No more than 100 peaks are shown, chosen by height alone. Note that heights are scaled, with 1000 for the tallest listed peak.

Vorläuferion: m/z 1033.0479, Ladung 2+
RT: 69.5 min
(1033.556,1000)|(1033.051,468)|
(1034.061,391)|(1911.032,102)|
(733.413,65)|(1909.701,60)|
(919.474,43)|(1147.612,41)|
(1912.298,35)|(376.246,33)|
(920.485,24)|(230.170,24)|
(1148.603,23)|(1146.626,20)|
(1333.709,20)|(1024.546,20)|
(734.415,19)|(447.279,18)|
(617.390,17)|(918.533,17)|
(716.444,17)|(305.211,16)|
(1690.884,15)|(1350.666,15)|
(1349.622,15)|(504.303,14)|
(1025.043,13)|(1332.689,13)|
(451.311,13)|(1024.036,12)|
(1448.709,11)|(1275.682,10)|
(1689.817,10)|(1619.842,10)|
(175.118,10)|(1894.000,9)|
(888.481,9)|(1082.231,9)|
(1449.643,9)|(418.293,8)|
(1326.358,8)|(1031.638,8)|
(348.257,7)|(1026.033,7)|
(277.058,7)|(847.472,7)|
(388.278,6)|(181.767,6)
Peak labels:
ion	m/z
y1	175.118
intact tag	305.211
a1	348.257
b1	376.246
b2	447.279
b3	504.303
b4	617.390
y7	733.413
y7 isotope	734.415
b7	918.533
y9	919.474
precursor-18^2	1024.036
precursor-17^2	1024.546
precursor-17^2 isotope	1025.043
precursor^2	1033.051
precursor^2 isotope	1033.556
precursor^2 2nd isotope	1034.061
b9	1146.626
y11	1147.612
b11	1332.689
y13	1349.622
y14	1448.709
b15	1690.884
Top hit: (+304.21)-AAGLVSDLDADSGLTLSR (good, 90%)
Mods: a TMTpro tag on the N-terminus | Calculated monoisotopic mass: 2064.1024 Da | Precursor mass error: -10.2 ppm | Share of listed intensity explained: 83% | Bonds covered: 10 of 17 | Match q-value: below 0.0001 | Protein's organism: Homo sapiens | Measured neutral mass: 2064.081 Da | Residues whose order the peaks leave open: S6-D7, L8-D9, A10-D11, S12-T15, L16-S17

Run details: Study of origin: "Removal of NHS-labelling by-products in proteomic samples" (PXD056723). Species listed for the study: Homo sapiens and Bos taurus. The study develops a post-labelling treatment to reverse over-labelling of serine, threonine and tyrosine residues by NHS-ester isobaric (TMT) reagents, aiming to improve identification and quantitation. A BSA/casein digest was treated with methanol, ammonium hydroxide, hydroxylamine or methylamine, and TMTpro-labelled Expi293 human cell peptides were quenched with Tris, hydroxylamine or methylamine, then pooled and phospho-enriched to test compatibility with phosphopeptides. The sample: strain: Expi293; material: cell line tryptic peptides; treatment: Tris quench. Digestion was done with trypsin. Mass spectrometer: Orbitrap Ascend. Fragmentation method: HCD.